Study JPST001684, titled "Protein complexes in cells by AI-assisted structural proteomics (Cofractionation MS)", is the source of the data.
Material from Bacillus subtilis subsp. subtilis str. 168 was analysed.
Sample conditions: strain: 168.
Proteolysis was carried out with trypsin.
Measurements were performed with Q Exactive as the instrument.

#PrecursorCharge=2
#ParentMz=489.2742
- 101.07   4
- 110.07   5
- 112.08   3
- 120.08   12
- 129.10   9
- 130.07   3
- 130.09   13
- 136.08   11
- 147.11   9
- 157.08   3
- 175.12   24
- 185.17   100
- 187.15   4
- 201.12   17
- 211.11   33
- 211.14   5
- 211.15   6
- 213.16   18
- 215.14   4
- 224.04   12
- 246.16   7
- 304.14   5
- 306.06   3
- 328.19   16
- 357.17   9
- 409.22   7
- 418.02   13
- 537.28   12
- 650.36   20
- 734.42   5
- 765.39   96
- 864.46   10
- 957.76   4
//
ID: LVDIQYAR
Est. probability: 99%
Mods: none | Chemical formula: C44H72N12O13 | Precursor mass error: -0.3 ppm | Intensity explained: 66% | Bonds covered: 7 of 7 | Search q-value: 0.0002
Matched peaks: 101.07 -> imm(Q), 136.08 -> imm(Y), 175.12 -> y1, 185.17 -> a2, 213.16 -> b2, 246.16 -> y2, 328.19 -> b3, 357.17 -> internal-DIQ, 409.22 -> y3, 537.28 -> y4, 650.36 -> y5, 765.39 -> y6, 864.46 -> y7